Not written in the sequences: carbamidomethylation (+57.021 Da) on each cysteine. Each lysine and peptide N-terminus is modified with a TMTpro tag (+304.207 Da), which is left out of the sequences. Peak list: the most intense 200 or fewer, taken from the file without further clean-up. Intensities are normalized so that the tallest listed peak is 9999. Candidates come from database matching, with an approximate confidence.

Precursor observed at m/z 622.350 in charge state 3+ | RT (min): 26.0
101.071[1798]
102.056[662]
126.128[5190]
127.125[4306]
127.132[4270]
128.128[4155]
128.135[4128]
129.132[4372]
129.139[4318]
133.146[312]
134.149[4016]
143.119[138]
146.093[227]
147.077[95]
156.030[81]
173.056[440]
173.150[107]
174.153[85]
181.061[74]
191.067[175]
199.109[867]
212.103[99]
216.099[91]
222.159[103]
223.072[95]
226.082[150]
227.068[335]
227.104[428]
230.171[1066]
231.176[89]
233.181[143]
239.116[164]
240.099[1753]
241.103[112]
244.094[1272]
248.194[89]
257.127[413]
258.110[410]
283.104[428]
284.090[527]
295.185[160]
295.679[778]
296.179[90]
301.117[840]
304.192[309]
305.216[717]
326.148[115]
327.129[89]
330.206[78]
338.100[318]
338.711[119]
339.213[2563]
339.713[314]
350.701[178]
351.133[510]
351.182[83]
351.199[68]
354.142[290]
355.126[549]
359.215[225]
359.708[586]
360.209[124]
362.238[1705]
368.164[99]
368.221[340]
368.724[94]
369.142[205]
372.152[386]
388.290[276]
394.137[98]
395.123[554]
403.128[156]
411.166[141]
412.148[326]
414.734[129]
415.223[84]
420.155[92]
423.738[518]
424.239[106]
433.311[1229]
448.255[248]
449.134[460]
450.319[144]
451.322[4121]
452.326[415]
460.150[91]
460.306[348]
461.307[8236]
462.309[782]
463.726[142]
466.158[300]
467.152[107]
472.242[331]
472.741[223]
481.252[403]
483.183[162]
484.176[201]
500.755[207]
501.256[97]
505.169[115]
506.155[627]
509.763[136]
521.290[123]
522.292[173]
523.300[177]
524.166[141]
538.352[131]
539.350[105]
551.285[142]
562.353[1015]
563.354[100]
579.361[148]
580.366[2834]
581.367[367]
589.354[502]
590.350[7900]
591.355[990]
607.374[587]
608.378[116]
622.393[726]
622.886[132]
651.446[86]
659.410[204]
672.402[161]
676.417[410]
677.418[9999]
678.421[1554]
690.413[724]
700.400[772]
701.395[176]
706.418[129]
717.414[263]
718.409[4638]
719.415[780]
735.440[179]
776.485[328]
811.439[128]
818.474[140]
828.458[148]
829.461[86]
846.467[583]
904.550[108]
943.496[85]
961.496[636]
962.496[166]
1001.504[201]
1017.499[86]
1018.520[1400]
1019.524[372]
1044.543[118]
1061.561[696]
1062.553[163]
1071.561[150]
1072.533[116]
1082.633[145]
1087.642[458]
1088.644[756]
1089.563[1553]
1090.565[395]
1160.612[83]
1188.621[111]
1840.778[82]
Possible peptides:
- GVEQQDGAVPEK, probability 99%
Modified residues: only the fixed ones | Molecular formula: C68[13C]14H135N17[15N]4O27 | Monoisotopic mass: 1864.0187 Da | Share of listed intensity explained: 81% | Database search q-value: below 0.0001 | Organism: Mus musculus
Peaks accounted for:
101.071: immonium Q
102.056: immonium E
126.128: reporter
127.125: reporter
127.132: reporter
128.128: reporter
128.135: reporter
129.132: reporter
129.139: reporter
133.146: reporter
134.149: reporter
173.056: internal DG
199.109: internal PE-28
216.099: internal QD-28
227.104: internal PE
240.099: internal EQ-18
241.103: internal EQ-18 M+1
244.094: internal QD
257.127: internal QQ
258.110: internal EQ
301.117: internal QDG
305.216: intact tag
330.206: y3-18(2+)
339.213: y3(2+)
339.713: y3(2+) M+1
362.238: b1
372.152: internal QQD
433.311: a2
451.322: y1
452.326: y1 M+1
461.307: b2
462.309: b2 M+1
562.353: a3
563.354: a3 M+1
580.366: y2
581.367: y2 M+1
590.350: b3
591.355: b3 M+1
659.410: y3-18
677.418: y3
678.421: y3 M+1
690.413: a4
700.400: b4-18
718.409: b4
719.415: b4 M+1
776.485: y4
818.474: a5
828.458: b5-18
829.461: b5-18 M+1
846.467: b5
904.550: y6
961.496: b6
962.496: b6 M+1
1018.520: b7
1019.524: b7 M+1
1061.561: a8
1072.533: b8-17
1089.563: b8
1090.565: b8 M+1
1188.621: b9

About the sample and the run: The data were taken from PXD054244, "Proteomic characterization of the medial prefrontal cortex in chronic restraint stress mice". The sample originates from Mus musculus. Conditions of this sample: material: medial prefrontal cortex. The protease used was trypsin. The mass spectrometer was Orbitrap Fusion Lumos.